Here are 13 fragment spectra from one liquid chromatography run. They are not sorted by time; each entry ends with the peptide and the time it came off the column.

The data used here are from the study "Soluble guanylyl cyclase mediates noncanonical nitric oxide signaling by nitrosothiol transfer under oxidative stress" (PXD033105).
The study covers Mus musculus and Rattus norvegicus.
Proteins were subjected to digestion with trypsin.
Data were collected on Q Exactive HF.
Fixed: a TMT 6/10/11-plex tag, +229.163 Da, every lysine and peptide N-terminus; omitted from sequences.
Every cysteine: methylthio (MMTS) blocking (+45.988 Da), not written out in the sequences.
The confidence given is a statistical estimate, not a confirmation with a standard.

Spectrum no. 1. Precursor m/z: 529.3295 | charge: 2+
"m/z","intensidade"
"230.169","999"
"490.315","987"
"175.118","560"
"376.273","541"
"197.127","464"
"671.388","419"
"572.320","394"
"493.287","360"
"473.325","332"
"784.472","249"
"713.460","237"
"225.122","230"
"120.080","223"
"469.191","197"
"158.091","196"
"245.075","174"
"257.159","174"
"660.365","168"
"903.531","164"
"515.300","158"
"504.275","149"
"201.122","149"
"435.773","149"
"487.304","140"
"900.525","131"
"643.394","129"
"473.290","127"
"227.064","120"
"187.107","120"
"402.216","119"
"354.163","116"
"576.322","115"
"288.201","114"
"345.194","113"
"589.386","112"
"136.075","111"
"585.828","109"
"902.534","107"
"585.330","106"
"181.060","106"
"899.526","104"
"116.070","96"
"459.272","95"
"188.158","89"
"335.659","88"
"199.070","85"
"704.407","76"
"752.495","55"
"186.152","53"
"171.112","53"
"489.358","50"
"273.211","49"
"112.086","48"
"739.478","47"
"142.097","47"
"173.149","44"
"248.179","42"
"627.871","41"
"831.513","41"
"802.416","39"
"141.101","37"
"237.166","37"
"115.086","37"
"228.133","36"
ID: DGLGVIVR, 0.99
Peak annotations: {"R-NH3 immonium": 112.09, "y1-NH3+": 158.09, "y1+": 175.12, "int(GLG)": 228.13, "whole tag": 230.17, "y2-NH3+": 257.16, "b1+": 345.19, "b2+": 402.22, "a3+": 487.30, "b3+": 515.30, "b4+": 572.32, "a5+": 643.39, "b5+": 671.39, "y7+": 713.46, "b6+": 784.47}
Eluted at 120.1 min

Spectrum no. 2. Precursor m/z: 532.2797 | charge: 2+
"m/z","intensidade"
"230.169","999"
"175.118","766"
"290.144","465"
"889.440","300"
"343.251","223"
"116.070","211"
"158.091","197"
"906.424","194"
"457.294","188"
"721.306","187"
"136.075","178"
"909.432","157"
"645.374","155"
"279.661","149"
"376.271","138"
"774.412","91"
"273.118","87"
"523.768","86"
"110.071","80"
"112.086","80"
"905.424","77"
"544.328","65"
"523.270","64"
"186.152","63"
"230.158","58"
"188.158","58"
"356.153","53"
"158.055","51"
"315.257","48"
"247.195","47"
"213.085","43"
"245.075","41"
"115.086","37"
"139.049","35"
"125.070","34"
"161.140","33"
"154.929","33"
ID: INSTEDR, 0.99
Peak annotations: {"R-NH3 immonium": 112.09, "y1-NH3+": 158.09, "y1+": 175.12, "whole tag": 230.17, "int(ED)": 245.08, "y2-NH3+": 273.12, "y2+": 290.14, "a1+": 315.26, "b1+": 343.25, "b2+": 457.29, "prec-H2O++": 523.27, "prec-NH3++": 523.77, "b3+": 544.33, "b4+": 645.37, "y6+": 721.31, "b5+": 774.41, "b6+": 889.44}
Eluted at 48.8 min

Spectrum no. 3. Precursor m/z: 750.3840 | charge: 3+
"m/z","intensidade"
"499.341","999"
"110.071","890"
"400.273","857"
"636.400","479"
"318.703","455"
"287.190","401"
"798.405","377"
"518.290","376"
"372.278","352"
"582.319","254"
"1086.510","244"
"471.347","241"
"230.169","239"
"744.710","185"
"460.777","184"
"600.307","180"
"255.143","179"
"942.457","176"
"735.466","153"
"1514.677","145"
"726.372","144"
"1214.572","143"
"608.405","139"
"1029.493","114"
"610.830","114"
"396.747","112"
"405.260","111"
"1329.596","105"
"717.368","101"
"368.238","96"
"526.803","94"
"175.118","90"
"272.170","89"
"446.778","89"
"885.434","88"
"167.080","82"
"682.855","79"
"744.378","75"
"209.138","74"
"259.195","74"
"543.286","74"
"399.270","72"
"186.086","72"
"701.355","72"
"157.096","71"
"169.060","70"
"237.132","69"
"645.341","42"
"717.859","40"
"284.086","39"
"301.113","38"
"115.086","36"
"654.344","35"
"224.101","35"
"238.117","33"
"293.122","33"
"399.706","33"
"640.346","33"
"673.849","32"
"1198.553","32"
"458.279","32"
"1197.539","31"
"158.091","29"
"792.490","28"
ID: GLVHVGQDQGSGSPTGPSSPR, 0.99
Peak annotations: {"H immonium": 110.07, "int(VG)": 157.10, "y1-NH3+": 158.09, "y1+": 175.12, "int(GQ)": 186.09, "int(VH-CO)": 209.14, "whole tag": 230.17, "int(VH)": 237.13, "y2-NH3+": 255.14, "a1+": 259.20, "y2+": 272.17, "b1+": 287.19, "int(GQD)": 301.11, "b4++": 318.70, "b5++": 368.24, "a2+": 372.28, "b6++": 396.75, "y8++": 399.71, "b2+": 400.27, "b7++": 460.78, "a3+": 471.35, "b3+": 499.34, "b8++": 518.29, "y5+": 543.29, "b9++": 582.32, "y6+": 600.31, "a4+": 608.41, "b10++": 610.83, "b4+": 636.40, "b11-H2O++": 645.34, "b11++": 654.34, "b12-H2O++": 673.85, "b12++": 682.86, "y7+": 701.36, "b13-H2O++": 717.37, "b13-NH3++": 717.86, "b13++": 726.37, "b5+": 735.47, "prec-H2O+++": 744.38, "prec-NH3+++": 744.71, "b6+": 792.49, "y8+": 798.41, "y9+": 885.43, "y10+": 942.46, "y11+": 1029.49, "y12+": 1086.51, "y13-NH3+": 1197.54, "y13-NH3+ 13C": 1198.55, "y13+": 1214.57, "y14+": 1329.60, "y16+": 1514.68}
Eluted at 84.1 min

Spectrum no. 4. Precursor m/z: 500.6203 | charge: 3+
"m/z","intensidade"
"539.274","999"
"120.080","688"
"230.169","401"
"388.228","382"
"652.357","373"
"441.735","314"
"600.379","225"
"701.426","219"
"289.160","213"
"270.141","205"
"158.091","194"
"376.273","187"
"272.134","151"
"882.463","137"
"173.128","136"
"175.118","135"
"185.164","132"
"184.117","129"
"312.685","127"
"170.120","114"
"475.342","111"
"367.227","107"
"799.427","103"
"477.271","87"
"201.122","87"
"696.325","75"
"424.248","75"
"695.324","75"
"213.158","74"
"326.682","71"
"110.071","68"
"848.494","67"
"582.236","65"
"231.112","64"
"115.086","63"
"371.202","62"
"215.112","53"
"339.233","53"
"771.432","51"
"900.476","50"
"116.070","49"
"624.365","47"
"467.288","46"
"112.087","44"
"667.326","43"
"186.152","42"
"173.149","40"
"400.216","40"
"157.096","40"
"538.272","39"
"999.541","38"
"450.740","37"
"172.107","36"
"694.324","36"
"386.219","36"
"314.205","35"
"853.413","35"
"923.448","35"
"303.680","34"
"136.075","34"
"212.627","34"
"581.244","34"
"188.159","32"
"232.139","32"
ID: HGDIFTVLVGGR, 0.99
Peak annotations: {"H immonium": 110.07, "R-NH3 immonium": 112.09, "F immonium": 120.08, "int(VG)": 157.10, "y1-NH3+": 158.09, "int(TV-CO)": 173.13, "y1+": 175.12, "b1++": 184.12, "int(VL-CO)": 185.16, "int(TV)": 201.12, "b2++": 212.63, "int(VL)": 213.16, "y2-NH3+": 215.11, "whole tag": 230.17, "y2+": 232.14, "b3++": 270.14, "y3-NH3+": 272.13, "y3+": 289.16, "int(TVL)": 314.21, "b4++": 326.68, "a1+": 339.23, "b1+": 367.23, "y4-NH3+": 371.20, "y4+": 388.23, "b5++": 400.22, "b2+": 424.25, "b6-H2O++": 441.74, "b6++": 450.74, "b3+": 539.27, "y6+": 600.38, "a4+": 624.37, "b4+": 652.36, "y7+": 701.43, "a5+": 771.43, "b5+": 799.43, "y8+": 848.49, "b6-H2O+": 882.46, "b6+": 900.48, "b7+": 999.54}
Eluted at 155.1 min

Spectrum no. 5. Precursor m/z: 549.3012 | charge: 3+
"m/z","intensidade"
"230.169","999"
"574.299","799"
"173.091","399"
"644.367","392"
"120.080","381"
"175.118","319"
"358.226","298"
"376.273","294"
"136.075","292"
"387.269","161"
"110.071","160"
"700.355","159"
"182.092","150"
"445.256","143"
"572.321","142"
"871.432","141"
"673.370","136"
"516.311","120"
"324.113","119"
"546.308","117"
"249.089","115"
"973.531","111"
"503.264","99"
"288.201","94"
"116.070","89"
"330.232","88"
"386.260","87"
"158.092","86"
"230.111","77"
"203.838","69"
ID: QSEVESIQEVLR, 0.99
Peak annotations: {"y1-NH3+": 158.09, "y1+": 175.12, "whole tag": 230.17, "y2+": 288.20, "a1+": 330.23, "b1+": 358.23, "y3+": 387.27, "b2+": 445.26, "y4+": 516.31, "a3+": 546.31, "b3+": 574.30, "y5+": 644.37, "b4+": 673.37, "b6-H2O+": 871.43, "y8+": 973.53}
Eluted at 151.8 min

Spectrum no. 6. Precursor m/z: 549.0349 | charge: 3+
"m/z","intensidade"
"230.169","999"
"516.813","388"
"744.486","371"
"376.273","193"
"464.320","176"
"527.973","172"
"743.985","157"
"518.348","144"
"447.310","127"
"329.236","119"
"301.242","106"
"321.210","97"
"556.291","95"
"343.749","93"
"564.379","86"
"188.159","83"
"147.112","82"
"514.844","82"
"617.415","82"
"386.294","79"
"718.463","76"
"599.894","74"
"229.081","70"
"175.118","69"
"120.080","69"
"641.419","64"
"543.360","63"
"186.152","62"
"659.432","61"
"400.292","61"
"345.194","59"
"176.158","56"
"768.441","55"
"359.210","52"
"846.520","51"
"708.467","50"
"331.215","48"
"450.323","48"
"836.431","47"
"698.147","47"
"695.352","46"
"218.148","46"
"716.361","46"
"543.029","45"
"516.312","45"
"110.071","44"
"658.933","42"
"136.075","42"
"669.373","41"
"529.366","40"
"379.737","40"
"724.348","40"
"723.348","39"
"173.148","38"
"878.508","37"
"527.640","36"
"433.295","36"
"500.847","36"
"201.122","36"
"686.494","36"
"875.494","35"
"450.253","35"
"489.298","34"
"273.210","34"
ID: VKIQTVAAK, 0.99
Peak annotations: {"whole tag": 230.17, "a1+": 301.24, "b1+": 329.24, "b2++": 343.75, "y1+": 376.27, "b3++": 400.29, "y2+": 447.31, "b4++": 464.32, "b5++": 514.84, "y3+": 518.35, "prec-H2O+++": 543.03, "prec-NH3+++": 543.36, "b6++": 564.38, "b7++": 599.89, "y4+": 617.42, "y8++": 658.93, "y8++ 13C": 659.43, "b2+": 686.49, "y5+": 718.46, "y6+": 846.52}
Eluted at 99.6 min

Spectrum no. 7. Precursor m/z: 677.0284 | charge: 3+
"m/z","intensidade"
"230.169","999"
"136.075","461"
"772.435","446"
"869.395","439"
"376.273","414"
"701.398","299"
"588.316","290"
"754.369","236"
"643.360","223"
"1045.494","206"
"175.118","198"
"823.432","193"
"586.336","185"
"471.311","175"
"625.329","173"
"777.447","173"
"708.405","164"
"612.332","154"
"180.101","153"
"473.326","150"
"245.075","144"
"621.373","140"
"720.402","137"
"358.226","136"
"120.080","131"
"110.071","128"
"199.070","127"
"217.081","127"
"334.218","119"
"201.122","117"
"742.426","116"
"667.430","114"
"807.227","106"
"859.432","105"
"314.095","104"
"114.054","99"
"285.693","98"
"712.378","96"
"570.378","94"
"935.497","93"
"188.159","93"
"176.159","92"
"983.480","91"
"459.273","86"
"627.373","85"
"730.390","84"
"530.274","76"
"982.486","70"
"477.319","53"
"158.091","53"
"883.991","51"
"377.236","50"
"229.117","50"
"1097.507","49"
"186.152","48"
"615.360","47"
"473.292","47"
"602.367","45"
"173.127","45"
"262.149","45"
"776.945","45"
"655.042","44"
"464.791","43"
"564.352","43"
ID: QTEIAYGTLDSGSTK, 0.99
Peak annotations: {"Y immonium": 136.08, "whole tag": 230.17, "b1+": 358.23, "y1+": 376.27, "b2+": 459.27, "y2+": 477.32, "y3+": 564.35, "b3+": 588.32, "y4+": 621.37, "b4+": 701.40, "y5+": 708.41, "y12-H2O++": 712.38, "b5+": 772.44, "y6+": 823.43, "b6+": 935.50}
Eluted at 127.6 min

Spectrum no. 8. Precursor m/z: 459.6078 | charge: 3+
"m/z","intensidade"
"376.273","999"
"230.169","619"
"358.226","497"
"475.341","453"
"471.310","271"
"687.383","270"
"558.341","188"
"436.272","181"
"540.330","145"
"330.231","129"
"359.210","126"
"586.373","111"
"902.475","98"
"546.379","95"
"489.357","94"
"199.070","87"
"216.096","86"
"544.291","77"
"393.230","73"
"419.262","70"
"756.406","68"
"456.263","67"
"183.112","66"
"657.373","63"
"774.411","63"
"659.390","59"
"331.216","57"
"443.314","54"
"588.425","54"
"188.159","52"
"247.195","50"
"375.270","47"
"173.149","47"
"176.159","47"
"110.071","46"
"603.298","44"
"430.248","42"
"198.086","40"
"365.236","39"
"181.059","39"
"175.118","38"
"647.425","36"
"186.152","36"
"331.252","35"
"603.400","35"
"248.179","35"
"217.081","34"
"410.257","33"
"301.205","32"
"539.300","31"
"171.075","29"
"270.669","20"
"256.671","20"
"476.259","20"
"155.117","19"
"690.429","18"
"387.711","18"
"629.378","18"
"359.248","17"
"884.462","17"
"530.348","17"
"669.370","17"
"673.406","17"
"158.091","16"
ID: QLSESQVK, 0.99
Peak annotations: {"int(SQ-H2O)": 198.09, "int(SE-H2O)": 199.07, "int(SQ)": 216.10, "int(SE)": 217.08, "whole tag": 230.17, "a1+": 330.23, "b1+": 358.23, "y1-NH3+": 359.25, "y1+": 376.27, "a2+": 443.31, "b2+": 471.31, "y2+": 475.34, "a3+": 530.35, "b3-H2O+": 540.33, "b3+": 558.34, "y3-NH3+": 586.37, "y3+": 603.40, "a4+": 659.39, "b4-H2O+": 669.37, "y4-NH3+": 673.41, "b4+": 687.38, "y4+": 690.43, "b5-H2O+": 756.41, "b5+": 774.41, "b6-H2O+": 884.46, "b6+": 902.48}
Eluted at 85.9 min

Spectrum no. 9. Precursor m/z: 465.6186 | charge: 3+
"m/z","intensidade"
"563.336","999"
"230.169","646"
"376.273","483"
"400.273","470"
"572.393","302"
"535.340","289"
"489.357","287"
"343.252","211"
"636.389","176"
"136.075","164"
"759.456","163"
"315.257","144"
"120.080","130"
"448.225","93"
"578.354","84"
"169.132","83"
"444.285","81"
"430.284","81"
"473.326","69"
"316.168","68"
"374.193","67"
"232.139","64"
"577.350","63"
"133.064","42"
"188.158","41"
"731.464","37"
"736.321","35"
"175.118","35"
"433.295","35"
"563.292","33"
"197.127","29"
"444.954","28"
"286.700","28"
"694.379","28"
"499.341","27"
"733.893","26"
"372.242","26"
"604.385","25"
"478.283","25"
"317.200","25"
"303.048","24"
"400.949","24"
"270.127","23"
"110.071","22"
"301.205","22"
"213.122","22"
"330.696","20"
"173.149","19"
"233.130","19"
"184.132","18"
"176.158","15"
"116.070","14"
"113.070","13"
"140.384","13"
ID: IGYPVM[Oxidation]IK, 0.99
Peak annotations: {"Y immonium": 136.08, "int(PV-CO)": 169.13, "int(PV)": 197.13, "whole tag": 230.17, "a1+": 315.26, "b1+": 343.25, "y1+": 376.27, "b2+": 400.27, "prec-CH4SO+++": 444.29, "y2+": 489.36, "a3+": 535.34, "b3+": 563.34, "y3-CH4SO+": 572.39, "y3+": 636.39, "a5+": 731.46, "b5+": 759.46}
Eluted at 146.6 min

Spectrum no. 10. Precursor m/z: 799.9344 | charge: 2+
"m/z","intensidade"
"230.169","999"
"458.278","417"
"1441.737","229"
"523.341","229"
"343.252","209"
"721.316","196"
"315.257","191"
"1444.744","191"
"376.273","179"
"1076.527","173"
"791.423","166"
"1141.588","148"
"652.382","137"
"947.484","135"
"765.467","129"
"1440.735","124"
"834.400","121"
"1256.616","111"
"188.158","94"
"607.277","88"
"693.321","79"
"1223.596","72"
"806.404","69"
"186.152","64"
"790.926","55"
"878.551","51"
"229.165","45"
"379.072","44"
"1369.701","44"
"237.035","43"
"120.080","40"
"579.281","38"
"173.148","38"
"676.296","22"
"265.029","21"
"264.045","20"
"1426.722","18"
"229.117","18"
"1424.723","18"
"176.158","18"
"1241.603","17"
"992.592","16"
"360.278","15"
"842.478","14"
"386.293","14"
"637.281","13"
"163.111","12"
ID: IDCNLLEFK, 0.99
Peak annotations: {"F immonium": 120.08, "whole tag": 230.17, "int(DC-CO)": 237.04, "int(CN)": 264.05, "int(DC)": 265.03, "a1+": 315.26, "b1+": 343.25, "y1+": 376.27, "int(DCN)": 379.07, "b2+": 458.28, "y2+": 523.34, "a3+": 579.28, "b3+": 607.28, "y3+": 652.38, "a4+": 693.32, "b4+": 721.32, "y4+": 765.47, "prec-H2O++": 790.93, "prec-NH3++": 791.42, "a5+": 806.40, "b5+": 834.40, "y5+": 878.55, "b6+": 947.48, "y6+": 992.59, "b7+": 1076.53, "y7+": 1141.59, "b8+": 1223.60, "y8+": 1256.62}
Eluted at 171.3 min

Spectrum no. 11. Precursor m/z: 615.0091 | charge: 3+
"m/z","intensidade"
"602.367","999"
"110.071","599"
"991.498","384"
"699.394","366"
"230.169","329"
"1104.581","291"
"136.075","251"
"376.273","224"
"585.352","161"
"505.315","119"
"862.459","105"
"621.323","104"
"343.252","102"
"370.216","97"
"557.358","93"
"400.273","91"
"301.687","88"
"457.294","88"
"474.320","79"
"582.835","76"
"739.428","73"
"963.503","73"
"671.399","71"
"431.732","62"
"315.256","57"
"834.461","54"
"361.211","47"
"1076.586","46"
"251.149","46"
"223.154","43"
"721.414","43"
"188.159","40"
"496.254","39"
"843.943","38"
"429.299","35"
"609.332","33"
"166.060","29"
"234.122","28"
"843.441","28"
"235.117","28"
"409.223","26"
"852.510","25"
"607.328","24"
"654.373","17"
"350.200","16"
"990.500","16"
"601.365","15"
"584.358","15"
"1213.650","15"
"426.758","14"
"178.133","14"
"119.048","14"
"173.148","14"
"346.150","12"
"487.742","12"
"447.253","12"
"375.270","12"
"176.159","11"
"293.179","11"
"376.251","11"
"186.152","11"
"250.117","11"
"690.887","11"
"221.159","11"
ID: LGGQNYELHPEK, 0.90
Peak annotations: {"H immonium": 110.07, "Y immonium": 136.08, "int(LH-CO)": 223.15, "whole tag": 230.17, "int(HP)": 235.12, "int(LH)": 251.15, "y3++": 301.69, "a1+": 315.26, "b1+": 343.25, "y4-H2O++": 361.21, "y4++": 370.22, "y1+": 376.27, "b2+": 400.27, "y5++": 426.76, "a3+": 429.30, "b3+": 457.29, "y2+": 505.32, "a4+": 557.36, "y3-H2O+": 584.36, "b4+": 585.35, "y3+": 602.37, "prec-NH3+++": 609.33, "b9++": 621.32, "a5+": 671.40, "b5+": 699.39, "y4-H2O+": 721.41, "y4+": 739.43, "a6+": 834.46, "y5+": 852.51, "b6+": 862.46, "a7+": 963.50, "b7+": 991.50, "a8+": 1076.59, "b8+": 1104.58}
Eluted at 106.8 min

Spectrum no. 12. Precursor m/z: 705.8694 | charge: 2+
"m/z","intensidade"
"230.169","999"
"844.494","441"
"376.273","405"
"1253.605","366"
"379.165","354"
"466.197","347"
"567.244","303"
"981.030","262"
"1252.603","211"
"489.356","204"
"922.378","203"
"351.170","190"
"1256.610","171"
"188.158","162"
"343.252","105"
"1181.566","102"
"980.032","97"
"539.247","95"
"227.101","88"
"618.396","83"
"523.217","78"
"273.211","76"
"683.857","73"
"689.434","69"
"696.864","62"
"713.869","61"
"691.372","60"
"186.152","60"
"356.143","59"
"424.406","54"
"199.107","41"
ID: CSTPEEIK, 0.99
Peak annotations: {"int(TP)": 199.11, "int(PE)": 227.10, "whole tag": 230.17, "a1+": 351.17, "int(PEE)": 356.14, "y1+": 376.27, "b1+": 379.17, "b2+": 466.20, "y2+": 489.36, "a3+": 539.25, "b3+": 567.24, "y3+": 618.40, "prec-H2O++": 696.86, "y5+": 844.49, "b6+": 922.38}
Eluted at 116.8 min

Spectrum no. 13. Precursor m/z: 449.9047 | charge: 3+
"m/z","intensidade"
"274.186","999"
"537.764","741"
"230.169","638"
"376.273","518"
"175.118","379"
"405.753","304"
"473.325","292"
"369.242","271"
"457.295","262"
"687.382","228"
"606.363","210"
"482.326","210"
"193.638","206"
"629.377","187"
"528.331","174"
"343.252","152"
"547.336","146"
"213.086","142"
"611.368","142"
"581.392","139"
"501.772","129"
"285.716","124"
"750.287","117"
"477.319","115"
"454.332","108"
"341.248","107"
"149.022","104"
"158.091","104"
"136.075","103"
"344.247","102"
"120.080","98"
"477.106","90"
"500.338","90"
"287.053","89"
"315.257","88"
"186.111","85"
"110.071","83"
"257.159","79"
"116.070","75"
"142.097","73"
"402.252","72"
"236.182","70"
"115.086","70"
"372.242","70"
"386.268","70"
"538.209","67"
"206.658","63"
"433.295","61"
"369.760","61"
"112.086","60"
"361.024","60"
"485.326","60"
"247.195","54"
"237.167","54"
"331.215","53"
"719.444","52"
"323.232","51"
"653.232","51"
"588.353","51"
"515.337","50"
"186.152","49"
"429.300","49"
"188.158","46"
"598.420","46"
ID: RLVPDCDVR, 0.99
Peak annotations: {"R-NH3 immonium": 112.09, "y1-NH3+": 158.09, "y1+": 175.12, "b1++": 193.64, "whole tag": 230.17, "y2-NH3+": 257.16, "y2+": 274.19, "b1+": 386.27, "b5++": 405.75, "int(PDCD)": 477.11, "b2-NH3+": 482.33, "b7++": 537.76, "y4+": 538.21, "b3-NH3+": 581.39, "b3+": 598.42, "y5+": 653.23, "y6+": 750.29}
Eluted at 115.7 min